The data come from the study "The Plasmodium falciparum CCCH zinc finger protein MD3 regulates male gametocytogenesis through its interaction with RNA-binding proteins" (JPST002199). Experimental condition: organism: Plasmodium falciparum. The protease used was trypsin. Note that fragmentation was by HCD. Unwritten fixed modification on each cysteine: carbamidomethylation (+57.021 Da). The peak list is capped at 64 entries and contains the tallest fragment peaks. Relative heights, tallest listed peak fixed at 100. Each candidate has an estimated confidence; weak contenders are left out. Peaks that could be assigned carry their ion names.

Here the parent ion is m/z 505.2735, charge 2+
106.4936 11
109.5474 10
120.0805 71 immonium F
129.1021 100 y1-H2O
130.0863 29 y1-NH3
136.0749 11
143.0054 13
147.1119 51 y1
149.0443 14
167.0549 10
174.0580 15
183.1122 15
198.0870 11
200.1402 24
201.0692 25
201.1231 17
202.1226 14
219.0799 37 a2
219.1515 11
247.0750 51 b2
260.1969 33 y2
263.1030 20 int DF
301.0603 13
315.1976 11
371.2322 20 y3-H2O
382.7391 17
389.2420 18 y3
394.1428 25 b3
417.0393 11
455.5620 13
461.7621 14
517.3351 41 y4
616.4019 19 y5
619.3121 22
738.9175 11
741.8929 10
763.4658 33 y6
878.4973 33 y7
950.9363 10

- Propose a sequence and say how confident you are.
  MDFVKELK (prob. 99%)

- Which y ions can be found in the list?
  y1, y2, y3, y4, y5, y6 and y7.

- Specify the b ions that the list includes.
  b2 and b3.

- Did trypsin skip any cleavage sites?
  1 missed: after K5.

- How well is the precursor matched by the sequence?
  Theoretical m/z 505.2730; mass error +1.0 ppm.